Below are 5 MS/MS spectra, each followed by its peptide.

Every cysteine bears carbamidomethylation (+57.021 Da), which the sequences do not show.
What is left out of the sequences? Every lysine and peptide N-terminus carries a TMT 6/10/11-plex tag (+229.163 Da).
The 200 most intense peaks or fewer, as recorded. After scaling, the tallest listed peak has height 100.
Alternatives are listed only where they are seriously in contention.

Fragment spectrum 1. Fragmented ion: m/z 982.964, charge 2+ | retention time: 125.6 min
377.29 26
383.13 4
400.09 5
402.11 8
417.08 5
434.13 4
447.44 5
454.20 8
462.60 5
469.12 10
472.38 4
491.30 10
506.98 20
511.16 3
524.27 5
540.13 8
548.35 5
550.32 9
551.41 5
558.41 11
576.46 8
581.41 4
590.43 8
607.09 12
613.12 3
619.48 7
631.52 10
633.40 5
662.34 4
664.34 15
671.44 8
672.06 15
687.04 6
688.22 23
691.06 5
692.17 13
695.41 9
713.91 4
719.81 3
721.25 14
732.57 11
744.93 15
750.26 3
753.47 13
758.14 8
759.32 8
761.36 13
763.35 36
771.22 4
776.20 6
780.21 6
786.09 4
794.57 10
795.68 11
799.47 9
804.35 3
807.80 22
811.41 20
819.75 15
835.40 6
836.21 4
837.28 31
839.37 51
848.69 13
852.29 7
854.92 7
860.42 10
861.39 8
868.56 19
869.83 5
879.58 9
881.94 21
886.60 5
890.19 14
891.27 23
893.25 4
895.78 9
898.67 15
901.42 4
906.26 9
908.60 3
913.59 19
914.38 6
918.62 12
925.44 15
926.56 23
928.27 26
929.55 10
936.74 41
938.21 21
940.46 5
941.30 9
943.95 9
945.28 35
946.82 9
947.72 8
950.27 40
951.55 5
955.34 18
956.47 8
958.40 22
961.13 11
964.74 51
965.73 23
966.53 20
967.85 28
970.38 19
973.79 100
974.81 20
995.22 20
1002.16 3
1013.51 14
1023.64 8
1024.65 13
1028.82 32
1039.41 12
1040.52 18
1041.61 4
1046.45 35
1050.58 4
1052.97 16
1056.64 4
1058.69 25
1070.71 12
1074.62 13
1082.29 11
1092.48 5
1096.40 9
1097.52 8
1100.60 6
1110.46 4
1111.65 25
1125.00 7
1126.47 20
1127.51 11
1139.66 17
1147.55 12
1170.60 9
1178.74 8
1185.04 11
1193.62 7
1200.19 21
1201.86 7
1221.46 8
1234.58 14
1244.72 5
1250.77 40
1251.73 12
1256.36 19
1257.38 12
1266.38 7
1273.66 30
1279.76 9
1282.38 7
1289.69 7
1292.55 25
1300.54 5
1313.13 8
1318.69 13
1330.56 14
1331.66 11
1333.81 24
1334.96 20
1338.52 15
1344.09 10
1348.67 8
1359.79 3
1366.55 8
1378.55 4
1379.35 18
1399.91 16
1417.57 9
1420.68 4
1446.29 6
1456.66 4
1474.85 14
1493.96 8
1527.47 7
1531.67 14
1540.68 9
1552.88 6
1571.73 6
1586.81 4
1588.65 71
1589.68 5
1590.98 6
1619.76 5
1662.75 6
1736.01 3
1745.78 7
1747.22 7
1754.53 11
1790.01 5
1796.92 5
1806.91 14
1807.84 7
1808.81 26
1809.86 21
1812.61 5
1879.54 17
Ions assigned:
- y6+, 550.32
- y8+, 664.34
- y9+, 721.25
- y10+, 868.56
- y11+, 925.44
- y13+, 1039.41
- y14+, 1126.47
- y15+, 1273.66
- y16+, 1330.56
- y17+, 1417.57
- y18+, 1474.85
- y19+, 1531.67
- y20+, 1588.65
- b1+, 377.29
- b3+, 491.30
- b4+, 548.35
- b7+, 839.37
- b8+, 926.56
- b10+, 1040.52
- b12+, 1244.72
- b17+, 1619.76
- y18-H2O+, 1456.66
- y20-NH3+, 1571.73
- a7+, 811.41
- parent-H2O++, 973.79
- b10+ 13C, 1041.61
- y14+ 13C, 1127.51
- y16+ 13C, 1331.66
- y20+ 13C, 1589.68
Leading candidate: FGGGSGFSGGGFGGGGFGGGR [confident]
Cleavages seen: 14 of 20; Protein match: Keratin, type II cytoskeletal 2 epidermal (KRT2, P35908); Order taken from the database: G16-F17, G18-R21

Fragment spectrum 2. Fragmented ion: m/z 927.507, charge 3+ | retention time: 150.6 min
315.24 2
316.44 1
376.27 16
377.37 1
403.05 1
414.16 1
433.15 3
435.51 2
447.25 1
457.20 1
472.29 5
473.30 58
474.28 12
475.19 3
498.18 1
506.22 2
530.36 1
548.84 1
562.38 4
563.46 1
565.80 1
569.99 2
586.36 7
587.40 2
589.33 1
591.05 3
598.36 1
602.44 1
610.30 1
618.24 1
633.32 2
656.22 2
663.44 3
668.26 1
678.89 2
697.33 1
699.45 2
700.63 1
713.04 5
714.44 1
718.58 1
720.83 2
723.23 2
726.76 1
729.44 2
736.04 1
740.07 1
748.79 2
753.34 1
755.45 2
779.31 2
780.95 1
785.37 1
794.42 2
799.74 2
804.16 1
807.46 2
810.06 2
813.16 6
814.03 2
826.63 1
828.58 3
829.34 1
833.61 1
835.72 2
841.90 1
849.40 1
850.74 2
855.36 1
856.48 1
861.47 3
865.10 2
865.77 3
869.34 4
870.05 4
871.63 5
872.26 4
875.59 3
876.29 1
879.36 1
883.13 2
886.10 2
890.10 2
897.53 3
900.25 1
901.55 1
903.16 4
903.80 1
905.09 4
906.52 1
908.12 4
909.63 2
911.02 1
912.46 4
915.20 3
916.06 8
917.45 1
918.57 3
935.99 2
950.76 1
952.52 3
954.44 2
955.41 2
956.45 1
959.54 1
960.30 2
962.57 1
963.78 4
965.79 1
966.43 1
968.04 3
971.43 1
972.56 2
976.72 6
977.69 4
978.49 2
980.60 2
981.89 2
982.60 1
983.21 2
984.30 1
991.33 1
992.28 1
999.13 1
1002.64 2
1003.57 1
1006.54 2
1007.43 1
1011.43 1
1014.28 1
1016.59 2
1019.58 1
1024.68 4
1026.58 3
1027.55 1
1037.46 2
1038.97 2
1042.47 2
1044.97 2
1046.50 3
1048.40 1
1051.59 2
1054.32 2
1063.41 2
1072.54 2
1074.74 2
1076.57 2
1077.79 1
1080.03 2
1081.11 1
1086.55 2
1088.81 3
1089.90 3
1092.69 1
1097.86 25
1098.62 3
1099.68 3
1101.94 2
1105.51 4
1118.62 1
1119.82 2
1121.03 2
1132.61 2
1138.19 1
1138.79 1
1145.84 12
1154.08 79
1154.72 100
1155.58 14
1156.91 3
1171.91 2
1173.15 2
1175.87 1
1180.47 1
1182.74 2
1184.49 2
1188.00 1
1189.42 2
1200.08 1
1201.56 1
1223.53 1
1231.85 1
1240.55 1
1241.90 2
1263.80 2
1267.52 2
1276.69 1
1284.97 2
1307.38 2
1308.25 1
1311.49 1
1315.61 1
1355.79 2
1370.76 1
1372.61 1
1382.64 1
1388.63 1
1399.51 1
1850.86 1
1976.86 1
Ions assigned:
- y1+, 376.27
- y2+, 473.30
- y3+, 586.36
- y5+, 828.58
- y10+, 1355.79
- b10++, 713.04
- b17++, 1097.86
- b18++, 1154.08
- y6-NH3+, 912.46
- y1+ 13C, 377.37
- y2+ 13C, 474.28
- y3+ 13C, 587.40
Leading candidate: TM[+15.9949]SIEFPEMLAEIITNQIPK selected as M+1 [fairly confident]
Cleavages seen: 5 of 19; Protein match: Glucocorticoid receptor (NR3C1, P04150); Order taken from the database: T1-L10, A11-T15, N16-Q17

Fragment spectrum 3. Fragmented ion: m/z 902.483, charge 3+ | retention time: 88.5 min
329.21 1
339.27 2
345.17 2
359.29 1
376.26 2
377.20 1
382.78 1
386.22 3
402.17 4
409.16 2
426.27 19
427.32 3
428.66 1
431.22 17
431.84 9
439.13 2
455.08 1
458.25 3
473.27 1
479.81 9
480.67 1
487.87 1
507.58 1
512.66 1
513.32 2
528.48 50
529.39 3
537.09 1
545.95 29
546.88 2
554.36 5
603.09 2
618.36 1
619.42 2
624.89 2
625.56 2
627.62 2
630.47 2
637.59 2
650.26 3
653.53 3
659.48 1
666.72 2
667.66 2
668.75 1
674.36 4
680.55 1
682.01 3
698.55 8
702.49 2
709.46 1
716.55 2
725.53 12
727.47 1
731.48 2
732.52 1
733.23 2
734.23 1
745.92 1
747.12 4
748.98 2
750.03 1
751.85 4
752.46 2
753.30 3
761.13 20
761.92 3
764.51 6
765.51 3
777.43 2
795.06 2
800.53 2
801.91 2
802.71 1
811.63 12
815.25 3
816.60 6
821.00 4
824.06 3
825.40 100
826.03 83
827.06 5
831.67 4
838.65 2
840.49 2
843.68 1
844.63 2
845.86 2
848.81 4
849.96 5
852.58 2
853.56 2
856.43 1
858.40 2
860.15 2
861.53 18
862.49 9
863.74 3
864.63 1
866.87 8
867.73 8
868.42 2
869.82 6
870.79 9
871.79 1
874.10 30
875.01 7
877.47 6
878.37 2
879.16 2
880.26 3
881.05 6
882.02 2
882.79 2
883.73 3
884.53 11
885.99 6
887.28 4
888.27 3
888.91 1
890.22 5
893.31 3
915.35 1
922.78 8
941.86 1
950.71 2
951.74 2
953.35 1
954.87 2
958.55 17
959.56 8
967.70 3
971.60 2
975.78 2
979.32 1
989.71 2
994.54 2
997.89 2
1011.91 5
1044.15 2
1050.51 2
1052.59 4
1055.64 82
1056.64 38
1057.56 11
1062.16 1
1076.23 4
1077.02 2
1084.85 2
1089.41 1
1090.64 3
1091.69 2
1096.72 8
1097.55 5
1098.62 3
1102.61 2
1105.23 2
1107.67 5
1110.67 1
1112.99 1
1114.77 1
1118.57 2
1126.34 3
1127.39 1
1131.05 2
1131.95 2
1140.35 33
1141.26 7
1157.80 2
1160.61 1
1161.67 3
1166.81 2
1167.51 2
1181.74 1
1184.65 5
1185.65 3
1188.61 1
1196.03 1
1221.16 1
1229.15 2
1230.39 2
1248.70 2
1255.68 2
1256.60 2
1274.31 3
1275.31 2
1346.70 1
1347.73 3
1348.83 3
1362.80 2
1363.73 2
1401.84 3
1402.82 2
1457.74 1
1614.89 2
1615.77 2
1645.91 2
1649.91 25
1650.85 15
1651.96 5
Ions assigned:
- y4+, 426.27
- y7+, 764.51
- y8+, 861.53
- y8++, 431.22
- y9+, 958.55
- y9++, 479.81
- y10+, 1055.64
- y10++, 528.48
- y11+, 1184.65
- y17+, 1614.89
- y20++, 950.71
- b1+, 386.22
- b9+, 1090.64
- b9++, 545.95
- b10+, 1161.67
- b13++, 682.01
- b14++, 725.53
- b15++, 761.13
- b16+, 1649.91
- b16++, 825.40
- b17++, 874.10
- b18++, 922.78
- b22++, 1140.35
- y4+ 13C, 427.32
- y7+ 13C, 765.51
- y8+ 13C, 862.49
- y9+ 13C, 959.56
- y10+ 13C, 1056.64
- b9+ 13C, 1091.69
- y11+ 13C, 1185.65
- y17+ 13C, 1615.77
- b16+ 13C, 1650.85
Leading candidate: RPAPGPAVDASGGSAEPPPPLQPPGR selected as M+1 [confident]
Cleavages seen: 12 of 25; Protein match: Actin remodeling regulator NHS (NHS, Q6T4R5); Order taken from the database: P2-P6, A7-D9, S11-G13, P20-Q22, P23-R26

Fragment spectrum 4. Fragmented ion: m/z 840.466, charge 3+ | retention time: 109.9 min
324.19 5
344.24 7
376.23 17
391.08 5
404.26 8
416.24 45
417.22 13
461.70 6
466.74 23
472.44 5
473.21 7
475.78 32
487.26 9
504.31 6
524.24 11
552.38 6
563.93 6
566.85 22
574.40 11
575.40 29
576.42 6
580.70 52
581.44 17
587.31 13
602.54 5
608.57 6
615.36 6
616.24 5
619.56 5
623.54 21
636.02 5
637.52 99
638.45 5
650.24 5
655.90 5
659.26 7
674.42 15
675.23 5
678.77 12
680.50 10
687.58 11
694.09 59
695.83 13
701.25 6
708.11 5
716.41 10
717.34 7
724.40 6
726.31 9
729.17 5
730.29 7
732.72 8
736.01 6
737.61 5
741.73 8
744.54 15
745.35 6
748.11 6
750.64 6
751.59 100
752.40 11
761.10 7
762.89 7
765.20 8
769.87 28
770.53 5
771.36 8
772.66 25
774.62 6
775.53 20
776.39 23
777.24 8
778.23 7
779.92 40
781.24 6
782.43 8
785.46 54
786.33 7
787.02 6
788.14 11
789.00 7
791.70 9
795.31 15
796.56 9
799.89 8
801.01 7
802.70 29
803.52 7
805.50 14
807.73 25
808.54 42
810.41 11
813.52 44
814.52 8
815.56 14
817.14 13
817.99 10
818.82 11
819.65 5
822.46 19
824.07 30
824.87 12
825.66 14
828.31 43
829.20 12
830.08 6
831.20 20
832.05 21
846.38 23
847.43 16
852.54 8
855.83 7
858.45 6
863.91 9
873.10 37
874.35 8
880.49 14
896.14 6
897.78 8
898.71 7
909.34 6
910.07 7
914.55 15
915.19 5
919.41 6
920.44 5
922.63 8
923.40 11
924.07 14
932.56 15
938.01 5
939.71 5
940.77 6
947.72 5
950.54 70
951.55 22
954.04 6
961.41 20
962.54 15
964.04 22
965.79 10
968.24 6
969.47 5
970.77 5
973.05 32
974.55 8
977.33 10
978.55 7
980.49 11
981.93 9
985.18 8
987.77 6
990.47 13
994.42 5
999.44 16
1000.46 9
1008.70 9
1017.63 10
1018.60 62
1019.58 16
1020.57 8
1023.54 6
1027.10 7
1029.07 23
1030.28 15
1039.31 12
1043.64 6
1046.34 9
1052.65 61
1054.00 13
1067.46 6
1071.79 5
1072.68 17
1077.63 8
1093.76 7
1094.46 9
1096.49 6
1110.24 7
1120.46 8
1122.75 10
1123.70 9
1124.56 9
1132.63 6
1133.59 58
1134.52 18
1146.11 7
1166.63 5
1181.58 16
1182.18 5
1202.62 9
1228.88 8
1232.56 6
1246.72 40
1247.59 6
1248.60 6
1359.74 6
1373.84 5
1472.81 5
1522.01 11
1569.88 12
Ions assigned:
- y1+, 376.23
- y2+, 504.31
- y3+, 575.40
- y4+, 674.42
- y5+, 775.53
- y8+, 1018.60
- y9+, 1133.59
- y10+, 1246.72
- y11+, 1359.74
- y11++, 680.50
- y12+, 1472.81
- y13+, 1569.88
- y13++, 785.46
- y19++, 1052.65
- b2+, 416.24
- b7+, 813.52
- b8+, 950.54
- b8++, 475.78
- b10++, 580.70
- b11++, 637.52
- b12++, 694.09
- b13++, 751.59
- b14++, 779.92
- b16++, 873.10
- b18++, 973.05
- b19++, 1008.70
- b20++, 1072.68
- b2+ 13C, 417.22
- y3+ 13C, 576.42
- y4+ 13C, 675.23
- b7+ 13C, 814.52
- b8+ 13C, 951.55
- y8+ 13C, 1019.58
- y9+ 13C, 1134.52
- y10+ 13C, 1247.59
Leading candidate: ADPAAASHPLLLN[+0.9840]GDATVAQK [confident]
Cleavages seen: 14 of 20; Protein match: Interferon-induced GTP-binding protein Mx1 (MX1, P20591); Order taken from the database: A1-D2, P3-S7, D15-A16

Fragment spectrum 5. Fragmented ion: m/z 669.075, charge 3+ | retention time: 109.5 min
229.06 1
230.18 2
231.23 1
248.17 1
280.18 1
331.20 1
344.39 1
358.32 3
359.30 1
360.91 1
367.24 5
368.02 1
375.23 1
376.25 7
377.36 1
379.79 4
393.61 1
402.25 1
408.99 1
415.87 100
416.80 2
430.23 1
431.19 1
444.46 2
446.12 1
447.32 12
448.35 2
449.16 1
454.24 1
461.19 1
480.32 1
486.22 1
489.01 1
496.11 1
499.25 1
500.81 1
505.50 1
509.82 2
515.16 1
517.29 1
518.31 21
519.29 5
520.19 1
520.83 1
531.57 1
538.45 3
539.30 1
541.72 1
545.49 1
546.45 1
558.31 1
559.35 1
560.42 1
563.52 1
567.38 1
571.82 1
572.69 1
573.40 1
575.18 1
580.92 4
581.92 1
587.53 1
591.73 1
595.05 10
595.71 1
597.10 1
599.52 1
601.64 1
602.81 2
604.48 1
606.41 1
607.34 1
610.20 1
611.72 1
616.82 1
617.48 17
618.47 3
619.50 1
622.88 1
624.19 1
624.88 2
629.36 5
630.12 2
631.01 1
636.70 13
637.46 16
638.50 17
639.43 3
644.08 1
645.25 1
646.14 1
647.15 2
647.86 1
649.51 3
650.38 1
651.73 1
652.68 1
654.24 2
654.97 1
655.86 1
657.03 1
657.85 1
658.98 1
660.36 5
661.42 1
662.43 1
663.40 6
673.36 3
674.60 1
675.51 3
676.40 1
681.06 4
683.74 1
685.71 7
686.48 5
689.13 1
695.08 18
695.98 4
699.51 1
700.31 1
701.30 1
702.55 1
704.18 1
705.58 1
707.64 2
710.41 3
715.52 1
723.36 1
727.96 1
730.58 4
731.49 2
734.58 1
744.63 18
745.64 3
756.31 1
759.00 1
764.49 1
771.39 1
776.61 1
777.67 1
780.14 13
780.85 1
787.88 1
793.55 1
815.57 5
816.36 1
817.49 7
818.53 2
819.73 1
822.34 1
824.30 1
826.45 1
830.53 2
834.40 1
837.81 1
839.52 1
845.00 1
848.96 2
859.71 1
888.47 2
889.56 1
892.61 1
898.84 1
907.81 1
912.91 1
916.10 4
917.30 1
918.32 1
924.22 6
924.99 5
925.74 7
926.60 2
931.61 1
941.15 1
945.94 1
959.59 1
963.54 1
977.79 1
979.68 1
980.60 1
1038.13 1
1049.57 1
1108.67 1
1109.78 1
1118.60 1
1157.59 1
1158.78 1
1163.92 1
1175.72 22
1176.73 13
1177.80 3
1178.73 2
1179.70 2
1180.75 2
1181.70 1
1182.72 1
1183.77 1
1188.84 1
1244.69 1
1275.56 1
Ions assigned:
- y1+, 376.25
- y2+, 447.32
- y3+, 518.31
- y4+, 617.48
- y5+, 730.58
- y6+, 817.49
- y10+, 1175.72
- b3++, 415.87
- b6++, 538.45
- b7++, 595.05
- b8++, 638.50
- b9++, 695.08
- b10++, 744.63
- b11++, 780.14
- b12++, 815.57
- b8-H2O++, 629.36
- y1+ 13C, 377.36
- y2+ 13C, 448.35
- y3+ 13C, 519.29
- y4+ 13C, 618.47
- y5+ 13C, 731.49
- y6+ 13C, 818.53
- y10+ 13C, 1176.73
Leading candidate: KQN[+0.9840]GMGLSIVAAK [confident]
Cleavages seen: 8 of 12; Protein match: Afadin (AFDN, P55196); Order taken from the database: K1-N3, G4-G6

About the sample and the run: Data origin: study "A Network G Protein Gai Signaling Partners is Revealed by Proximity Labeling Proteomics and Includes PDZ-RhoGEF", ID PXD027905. Origin (species): Homo sapiens. The study used BioID2 proximity labeling in intact cells to find proteins that selectively interact with the GTP-bound (active) form of Gαi1. Biotinylated proteins from cells expressing BioID2-tagged Gαi1 constructs, including a constitutively active mutant, were compared by TMT 10-plex quantitative proteomics. All conditions are multiplexed in one pooled, fractionated sample. The digest was prepared with trypsin. The instrument in this experiment was Orbitrap Fusion; ions were fragmented by CID. Fragments were measured at unit resolution, so match them within 0.5 m/z.